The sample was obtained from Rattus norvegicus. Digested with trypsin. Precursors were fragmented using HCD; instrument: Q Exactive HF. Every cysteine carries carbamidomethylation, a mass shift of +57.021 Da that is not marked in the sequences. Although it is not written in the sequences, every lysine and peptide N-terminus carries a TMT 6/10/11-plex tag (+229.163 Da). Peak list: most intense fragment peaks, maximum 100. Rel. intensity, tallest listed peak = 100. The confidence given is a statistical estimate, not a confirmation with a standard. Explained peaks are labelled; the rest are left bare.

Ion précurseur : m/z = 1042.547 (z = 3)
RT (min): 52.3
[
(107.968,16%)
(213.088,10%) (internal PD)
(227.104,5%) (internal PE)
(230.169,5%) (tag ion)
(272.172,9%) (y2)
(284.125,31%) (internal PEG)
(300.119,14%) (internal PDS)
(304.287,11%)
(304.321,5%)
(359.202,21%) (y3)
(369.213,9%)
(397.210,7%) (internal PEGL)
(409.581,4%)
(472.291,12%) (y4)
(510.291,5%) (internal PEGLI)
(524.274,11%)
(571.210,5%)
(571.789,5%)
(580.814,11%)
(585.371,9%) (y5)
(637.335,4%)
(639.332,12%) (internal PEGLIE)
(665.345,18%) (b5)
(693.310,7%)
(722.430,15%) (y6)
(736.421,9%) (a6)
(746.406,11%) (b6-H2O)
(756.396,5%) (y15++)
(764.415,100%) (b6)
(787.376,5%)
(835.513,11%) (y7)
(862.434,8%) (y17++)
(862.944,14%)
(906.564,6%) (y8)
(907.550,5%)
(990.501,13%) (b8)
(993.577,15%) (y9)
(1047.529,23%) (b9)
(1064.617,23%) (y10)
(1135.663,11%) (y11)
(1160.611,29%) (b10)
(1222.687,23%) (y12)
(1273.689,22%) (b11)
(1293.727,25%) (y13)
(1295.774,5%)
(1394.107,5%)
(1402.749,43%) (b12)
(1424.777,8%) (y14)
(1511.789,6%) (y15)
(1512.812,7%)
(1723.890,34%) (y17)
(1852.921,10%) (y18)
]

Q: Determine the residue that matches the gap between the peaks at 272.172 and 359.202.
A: The gap is 87.030, which matches serine (S), residue mass 87.032.

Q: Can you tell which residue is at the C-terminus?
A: R (arginine).

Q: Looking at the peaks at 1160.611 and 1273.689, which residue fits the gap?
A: gap=113.078; residue=leucine or isoleucine (L/I); residue mass=113.084

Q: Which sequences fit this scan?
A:
1. GFGSSVPEGLIEPDSMASAASALHLLSPR: 0.99